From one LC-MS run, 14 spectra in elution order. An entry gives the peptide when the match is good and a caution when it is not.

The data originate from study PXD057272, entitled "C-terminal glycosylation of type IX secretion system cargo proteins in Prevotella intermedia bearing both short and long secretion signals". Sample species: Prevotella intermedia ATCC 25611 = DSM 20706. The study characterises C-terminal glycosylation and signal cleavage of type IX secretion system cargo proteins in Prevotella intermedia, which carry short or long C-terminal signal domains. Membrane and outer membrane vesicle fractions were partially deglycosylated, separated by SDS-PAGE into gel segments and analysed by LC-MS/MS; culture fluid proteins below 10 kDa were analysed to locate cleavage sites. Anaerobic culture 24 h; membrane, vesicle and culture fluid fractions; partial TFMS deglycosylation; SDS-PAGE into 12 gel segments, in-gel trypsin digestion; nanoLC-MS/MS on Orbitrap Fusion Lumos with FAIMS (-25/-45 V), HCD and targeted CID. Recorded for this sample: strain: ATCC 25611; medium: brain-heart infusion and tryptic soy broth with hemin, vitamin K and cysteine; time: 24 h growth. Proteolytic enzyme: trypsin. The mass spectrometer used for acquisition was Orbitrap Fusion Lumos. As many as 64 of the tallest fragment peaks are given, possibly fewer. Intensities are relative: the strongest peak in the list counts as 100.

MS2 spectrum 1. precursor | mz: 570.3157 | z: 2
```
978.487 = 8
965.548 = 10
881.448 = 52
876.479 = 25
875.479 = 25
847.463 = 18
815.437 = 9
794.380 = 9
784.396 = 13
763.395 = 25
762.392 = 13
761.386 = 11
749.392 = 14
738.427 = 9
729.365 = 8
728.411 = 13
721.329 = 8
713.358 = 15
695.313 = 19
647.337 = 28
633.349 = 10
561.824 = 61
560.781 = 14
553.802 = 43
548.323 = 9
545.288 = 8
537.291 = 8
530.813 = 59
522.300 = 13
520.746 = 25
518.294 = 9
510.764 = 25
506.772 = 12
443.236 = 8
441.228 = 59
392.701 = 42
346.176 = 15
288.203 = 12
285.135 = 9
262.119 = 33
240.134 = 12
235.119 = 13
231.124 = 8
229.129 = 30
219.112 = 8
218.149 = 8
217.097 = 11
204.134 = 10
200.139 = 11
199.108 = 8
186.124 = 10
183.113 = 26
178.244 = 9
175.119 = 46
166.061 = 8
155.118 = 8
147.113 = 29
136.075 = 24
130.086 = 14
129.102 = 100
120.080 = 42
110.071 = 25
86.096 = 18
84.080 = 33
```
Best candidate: not identified
Neutral mass: 1138.617 Da

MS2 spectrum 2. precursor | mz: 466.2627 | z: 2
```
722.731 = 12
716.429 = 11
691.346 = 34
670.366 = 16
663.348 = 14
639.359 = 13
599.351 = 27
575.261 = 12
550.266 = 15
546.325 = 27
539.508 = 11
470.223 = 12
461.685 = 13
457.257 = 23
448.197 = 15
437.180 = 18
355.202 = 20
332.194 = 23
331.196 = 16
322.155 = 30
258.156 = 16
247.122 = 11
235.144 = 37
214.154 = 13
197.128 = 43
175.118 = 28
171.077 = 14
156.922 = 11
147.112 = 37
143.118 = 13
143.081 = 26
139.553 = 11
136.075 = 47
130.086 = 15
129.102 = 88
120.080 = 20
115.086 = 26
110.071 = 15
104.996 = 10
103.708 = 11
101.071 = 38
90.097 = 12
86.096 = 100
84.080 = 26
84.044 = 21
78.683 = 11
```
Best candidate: unknown
Neutral mass: 930.511 Da

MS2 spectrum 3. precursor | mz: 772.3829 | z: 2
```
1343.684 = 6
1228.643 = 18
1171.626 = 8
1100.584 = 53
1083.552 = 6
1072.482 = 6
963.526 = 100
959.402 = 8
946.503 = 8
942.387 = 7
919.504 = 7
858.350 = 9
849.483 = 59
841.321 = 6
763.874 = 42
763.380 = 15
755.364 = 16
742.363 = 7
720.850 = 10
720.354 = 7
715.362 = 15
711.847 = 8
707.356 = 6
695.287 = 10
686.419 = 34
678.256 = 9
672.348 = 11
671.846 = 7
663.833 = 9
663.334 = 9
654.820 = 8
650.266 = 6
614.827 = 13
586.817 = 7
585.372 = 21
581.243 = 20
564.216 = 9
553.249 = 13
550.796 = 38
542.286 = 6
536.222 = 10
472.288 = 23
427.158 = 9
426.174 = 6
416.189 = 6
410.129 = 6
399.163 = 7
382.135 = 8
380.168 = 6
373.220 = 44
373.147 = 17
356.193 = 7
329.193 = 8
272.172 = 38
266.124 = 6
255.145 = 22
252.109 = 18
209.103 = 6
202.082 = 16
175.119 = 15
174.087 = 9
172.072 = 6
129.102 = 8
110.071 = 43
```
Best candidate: not identified
Neutral mass: 1542.751 Da

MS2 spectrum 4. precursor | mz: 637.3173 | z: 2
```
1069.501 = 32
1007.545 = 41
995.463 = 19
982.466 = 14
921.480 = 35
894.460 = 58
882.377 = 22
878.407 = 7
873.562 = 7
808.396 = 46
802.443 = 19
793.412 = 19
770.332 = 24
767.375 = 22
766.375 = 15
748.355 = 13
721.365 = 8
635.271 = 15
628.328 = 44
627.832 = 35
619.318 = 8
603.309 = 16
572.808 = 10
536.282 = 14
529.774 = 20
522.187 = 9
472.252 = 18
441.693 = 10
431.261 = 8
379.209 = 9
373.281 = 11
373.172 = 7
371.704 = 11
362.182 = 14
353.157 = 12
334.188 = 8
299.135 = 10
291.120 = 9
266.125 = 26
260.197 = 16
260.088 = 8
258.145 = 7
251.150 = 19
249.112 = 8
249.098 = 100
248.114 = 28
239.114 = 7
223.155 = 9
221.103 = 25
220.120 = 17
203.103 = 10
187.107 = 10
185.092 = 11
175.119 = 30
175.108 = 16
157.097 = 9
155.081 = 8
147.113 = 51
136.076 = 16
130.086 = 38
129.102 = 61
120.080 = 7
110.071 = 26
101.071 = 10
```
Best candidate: not identified
Neutral mass: 1272.620 Da

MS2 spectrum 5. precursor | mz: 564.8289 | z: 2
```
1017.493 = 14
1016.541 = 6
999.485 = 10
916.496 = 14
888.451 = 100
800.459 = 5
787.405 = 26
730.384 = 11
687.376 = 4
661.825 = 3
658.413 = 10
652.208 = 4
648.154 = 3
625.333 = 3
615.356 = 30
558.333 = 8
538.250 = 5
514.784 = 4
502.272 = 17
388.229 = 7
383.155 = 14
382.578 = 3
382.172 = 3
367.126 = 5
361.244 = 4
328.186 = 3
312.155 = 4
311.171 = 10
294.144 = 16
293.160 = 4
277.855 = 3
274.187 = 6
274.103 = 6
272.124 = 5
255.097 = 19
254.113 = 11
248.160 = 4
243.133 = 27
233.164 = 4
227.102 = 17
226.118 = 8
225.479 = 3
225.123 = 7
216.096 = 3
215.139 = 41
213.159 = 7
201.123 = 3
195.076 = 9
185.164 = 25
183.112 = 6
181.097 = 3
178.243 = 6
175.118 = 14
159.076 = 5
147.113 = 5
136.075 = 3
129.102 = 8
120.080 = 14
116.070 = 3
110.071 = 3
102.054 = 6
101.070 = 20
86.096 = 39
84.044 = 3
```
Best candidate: no peptide assigned
Neutral mass: 1127.643 Da

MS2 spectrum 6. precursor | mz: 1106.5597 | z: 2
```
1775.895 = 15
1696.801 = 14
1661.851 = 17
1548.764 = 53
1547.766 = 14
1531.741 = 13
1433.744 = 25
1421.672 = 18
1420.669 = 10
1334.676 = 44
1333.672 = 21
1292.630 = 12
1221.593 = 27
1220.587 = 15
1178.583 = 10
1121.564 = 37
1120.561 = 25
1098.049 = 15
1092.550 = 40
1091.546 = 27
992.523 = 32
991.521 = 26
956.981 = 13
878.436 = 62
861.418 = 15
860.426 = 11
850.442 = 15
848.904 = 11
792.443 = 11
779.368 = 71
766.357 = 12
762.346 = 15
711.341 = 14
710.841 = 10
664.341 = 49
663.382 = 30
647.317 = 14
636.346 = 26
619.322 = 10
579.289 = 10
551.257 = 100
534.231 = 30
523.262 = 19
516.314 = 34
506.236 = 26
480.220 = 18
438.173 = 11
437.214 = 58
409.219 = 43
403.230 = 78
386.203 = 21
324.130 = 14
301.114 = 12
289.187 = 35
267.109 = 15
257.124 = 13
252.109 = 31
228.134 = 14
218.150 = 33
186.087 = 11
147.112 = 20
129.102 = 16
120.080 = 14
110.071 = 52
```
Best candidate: LGEHNIDVLEGNEQFINAAK isolated at M+1
Probability: 0.90
Chemical formula: C96H151N27O33; Share of listed intensity explained: 88%; Cleavages seen: 14 of 19; Neutral mass: 2211.105 Da (M+1 peak)
Peaks accounted for: b5 at 551.257; y4 at 403.230; b7 at 779.368; b8 at 878.436; b4 at 437.214; y14 isotope at 1548.764; immonium H at 110.071; b6 at 664.341; y12 isotope at 1334.676; a4 at 409.219; y10 isotope at 1092.550; b10 isotope at 1121.564; y3 at 289.187; y5 at 516.314; y2 at 218.150; b9 isotope at 992.523; internal HN at 252.109; b5-NH3 at 534.231; y6 at 663.382; y11 isotope at 1221.593; y10 at 1091.546; b9 at 991.521; a6 at 636.346; b10 at 1120.561; y4-NH3 at 386.203; y12 at 1333.672; y1 at 147.112; a5 at 523.262; internal HNID at 480.220; b13 isotope at 1421.672; y1-H2O at 129.102; b7-NH3 at 762.346; b8-NH3 at 861.418; a8 at 850.442; internal EH at 267.109; y11 at 1220.587; b6-NH3 at 647.317; b13²⁺ isotope at 711.341; immonium F at 120.080; internal NI at 228.134; y14 at 1547.766; internal GEH at 324.130; internal NAA at 257.124; b14-NH3²⁺ at 766.357; internal EGN at 301.114; internal GEHN at 438.173; internal NA at 186.087; b8-H2O at 860.426; b13 at 1420.669; b13²⁺ at 710.841

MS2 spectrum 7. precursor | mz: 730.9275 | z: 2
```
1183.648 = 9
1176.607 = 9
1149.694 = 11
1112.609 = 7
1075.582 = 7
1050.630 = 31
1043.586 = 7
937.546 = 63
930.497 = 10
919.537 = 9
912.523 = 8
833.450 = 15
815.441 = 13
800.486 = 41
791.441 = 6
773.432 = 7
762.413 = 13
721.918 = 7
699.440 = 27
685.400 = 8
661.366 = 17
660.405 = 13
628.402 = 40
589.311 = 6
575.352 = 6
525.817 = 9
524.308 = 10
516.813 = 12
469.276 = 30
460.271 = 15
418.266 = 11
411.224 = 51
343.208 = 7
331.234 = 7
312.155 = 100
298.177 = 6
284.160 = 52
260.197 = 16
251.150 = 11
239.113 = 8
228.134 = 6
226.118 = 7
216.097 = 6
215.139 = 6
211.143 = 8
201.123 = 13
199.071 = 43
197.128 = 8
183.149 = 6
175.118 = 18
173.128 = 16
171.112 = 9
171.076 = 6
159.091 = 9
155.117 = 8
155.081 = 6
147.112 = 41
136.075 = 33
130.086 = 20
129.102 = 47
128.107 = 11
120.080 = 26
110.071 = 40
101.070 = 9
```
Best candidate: unassigned
Neutral mass: 1459.840 Da

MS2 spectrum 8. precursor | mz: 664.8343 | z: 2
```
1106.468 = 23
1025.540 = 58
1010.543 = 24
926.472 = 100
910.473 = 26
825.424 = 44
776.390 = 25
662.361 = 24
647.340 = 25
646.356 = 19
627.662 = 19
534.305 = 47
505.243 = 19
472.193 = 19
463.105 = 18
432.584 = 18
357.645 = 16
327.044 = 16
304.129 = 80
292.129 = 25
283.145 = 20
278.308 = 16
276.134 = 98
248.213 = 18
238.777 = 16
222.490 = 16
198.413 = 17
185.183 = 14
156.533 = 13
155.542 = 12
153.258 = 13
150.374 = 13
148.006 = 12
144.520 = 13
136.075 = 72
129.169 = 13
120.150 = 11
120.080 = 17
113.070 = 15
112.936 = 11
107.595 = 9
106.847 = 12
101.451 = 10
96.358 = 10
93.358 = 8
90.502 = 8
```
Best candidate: none found
Neutral mass: 1327.654 Da

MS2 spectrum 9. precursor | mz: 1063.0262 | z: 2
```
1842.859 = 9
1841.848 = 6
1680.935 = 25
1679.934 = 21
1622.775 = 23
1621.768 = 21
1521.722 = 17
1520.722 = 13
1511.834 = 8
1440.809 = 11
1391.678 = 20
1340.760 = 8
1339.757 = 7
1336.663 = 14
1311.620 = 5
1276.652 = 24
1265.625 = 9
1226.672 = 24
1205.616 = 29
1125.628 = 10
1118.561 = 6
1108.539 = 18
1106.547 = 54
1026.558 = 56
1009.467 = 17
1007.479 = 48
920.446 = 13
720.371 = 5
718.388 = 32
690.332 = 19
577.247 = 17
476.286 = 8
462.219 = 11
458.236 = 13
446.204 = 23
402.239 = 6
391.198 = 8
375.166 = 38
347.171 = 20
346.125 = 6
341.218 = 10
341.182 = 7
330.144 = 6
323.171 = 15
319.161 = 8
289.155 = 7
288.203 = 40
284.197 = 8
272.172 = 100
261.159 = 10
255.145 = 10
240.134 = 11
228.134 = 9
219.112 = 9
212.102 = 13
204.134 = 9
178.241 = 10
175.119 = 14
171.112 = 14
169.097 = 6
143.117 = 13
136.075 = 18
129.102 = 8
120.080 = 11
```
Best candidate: DTTLTRTDLSTATDQINMK
Probability: 0.35
Neutral mass: 2124.038 Da
Peaks accounted for: y3-NH3 at 375.166; b11 at 1205.616; b12 at 1276.652; y10 at 1108.539; y12 at 1336.663; y8 at 920.446

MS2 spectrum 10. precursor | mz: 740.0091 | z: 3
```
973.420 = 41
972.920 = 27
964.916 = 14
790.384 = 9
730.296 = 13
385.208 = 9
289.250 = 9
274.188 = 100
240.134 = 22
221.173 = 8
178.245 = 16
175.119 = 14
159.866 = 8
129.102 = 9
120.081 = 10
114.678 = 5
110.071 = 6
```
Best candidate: SRLM[Oxidation]QRNM[Oxidation]GDNTYVMDVR
Probability: 0.20
Not ruled out: SRLMQRNM[Oxidation]GDNTYVM[Oxidation]DVR [0.20]; SRLM[Oxidation]QRNMGDNTYVM[Oxidation]DVR [0.20]
The site of the modification is ambiguous.
Neutral mass: 2217.005 Da
Peaks accounted for, taking the likeliest candidate: y2 at 274.188; b16²⁺ isotope at 973.420; b16²⁺ at 972.920; y1 at 175.119

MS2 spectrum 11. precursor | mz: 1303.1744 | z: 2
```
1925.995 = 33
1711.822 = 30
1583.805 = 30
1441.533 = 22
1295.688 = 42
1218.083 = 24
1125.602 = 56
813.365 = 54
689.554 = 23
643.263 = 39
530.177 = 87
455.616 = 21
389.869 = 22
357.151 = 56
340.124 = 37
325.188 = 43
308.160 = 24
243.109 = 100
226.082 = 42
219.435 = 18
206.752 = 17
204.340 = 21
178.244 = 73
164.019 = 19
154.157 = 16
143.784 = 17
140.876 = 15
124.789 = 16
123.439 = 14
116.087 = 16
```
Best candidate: no confident match
Neutral mass: 2604.334 Da

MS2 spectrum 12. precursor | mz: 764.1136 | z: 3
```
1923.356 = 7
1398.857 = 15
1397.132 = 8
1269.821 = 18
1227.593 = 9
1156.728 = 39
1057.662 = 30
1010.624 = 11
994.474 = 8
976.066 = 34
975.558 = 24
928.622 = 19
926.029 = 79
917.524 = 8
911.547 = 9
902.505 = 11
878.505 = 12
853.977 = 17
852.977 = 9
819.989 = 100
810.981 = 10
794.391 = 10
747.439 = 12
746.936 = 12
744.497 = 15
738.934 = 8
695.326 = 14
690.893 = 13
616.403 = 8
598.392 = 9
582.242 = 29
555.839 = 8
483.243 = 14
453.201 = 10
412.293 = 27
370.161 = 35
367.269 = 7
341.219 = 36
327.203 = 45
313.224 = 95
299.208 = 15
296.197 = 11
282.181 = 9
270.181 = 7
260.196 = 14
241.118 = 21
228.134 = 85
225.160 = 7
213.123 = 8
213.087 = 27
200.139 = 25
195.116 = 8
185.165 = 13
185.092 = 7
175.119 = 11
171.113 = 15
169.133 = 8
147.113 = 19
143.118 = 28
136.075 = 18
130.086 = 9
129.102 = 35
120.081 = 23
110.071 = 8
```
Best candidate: unassigned
Neutral mass: 2289.319 Da

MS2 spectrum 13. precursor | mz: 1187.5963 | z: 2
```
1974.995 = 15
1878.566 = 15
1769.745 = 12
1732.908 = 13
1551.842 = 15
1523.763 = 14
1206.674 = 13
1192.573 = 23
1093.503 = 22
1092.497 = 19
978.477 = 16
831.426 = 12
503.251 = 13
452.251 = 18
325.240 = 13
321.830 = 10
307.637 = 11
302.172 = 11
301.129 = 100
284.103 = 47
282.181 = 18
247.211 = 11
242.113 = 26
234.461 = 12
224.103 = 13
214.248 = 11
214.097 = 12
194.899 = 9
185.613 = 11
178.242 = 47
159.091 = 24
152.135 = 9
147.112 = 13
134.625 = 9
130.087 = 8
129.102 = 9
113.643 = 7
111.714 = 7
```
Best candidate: no peptide assigned
Neutral mass: 2373.178 Da

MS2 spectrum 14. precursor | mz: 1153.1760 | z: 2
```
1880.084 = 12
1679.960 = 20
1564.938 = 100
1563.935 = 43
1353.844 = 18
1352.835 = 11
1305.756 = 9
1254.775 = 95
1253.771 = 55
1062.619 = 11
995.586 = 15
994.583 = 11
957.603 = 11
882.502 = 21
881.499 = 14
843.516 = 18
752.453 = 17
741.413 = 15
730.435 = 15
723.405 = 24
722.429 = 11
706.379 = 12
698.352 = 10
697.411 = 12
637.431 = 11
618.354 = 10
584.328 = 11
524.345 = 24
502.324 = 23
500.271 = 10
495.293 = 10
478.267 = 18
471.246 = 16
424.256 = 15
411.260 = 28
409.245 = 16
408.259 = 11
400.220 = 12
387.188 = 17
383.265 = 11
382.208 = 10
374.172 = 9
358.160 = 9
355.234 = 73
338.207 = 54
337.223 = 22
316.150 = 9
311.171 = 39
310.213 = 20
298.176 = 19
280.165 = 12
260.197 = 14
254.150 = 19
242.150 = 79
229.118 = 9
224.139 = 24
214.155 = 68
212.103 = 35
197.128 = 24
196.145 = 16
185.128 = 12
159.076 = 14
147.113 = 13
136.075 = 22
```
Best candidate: none found
Neutral mass: 2304.337 Da
Several fragments fit a peptide of similar m/z: QLIASLDPNVPSLIILDEILK (2+, m/z 1152.67): y1 at 147.113; b2 at 242.150; y2 at 260.197; b3 at 355.234; y4 at 502.324; y6 at 730.435; b7 at 741.413; y7 at 843.516; y11 at 1253.771; y12 at 1352.835; y14 at 1563.935